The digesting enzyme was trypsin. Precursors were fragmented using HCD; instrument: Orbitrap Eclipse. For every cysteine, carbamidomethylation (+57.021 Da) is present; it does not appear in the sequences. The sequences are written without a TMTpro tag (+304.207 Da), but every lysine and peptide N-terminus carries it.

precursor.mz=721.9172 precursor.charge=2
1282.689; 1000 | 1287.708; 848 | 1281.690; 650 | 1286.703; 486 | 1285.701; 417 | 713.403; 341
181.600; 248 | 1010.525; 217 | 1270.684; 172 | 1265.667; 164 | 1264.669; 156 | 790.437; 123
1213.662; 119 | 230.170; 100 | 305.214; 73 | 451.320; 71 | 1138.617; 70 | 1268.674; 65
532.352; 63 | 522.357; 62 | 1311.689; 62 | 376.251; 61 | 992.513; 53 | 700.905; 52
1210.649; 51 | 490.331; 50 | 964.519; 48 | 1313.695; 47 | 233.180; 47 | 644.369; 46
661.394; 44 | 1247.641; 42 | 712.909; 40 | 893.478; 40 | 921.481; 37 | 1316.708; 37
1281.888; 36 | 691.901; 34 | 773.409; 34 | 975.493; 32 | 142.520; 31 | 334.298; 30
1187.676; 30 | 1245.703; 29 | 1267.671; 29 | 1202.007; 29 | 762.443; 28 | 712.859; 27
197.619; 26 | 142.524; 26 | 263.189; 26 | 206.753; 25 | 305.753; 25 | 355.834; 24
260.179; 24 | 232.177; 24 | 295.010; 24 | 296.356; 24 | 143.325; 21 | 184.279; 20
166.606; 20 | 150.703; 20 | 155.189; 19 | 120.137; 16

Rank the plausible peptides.
AREEMAK (high)

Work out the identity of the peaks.
precursor-NH3++ = 713.403 | b4 = 790.437 | intact tag = 305.214 | y1 = 451.320 | b2 = 532.352 | y2 = 522.357 | b1 = 376.251 | b6 = 992.513 | a6 = 964.519 | b3-NH3 = 644.369 | b3 = 661.394 | precursor-H2O++ = 712.909 | y5-H2O = 893.478 | b5 = 921.481 | b4-NH3 = 773.409 | b6-NH3 = 975.493 | a4 = 762.443

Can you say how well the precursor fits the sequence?
Theoretical m/z = 721.9177, thus error = -0.7 ppm.

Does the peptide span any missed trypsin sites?
The count is 1, after R2.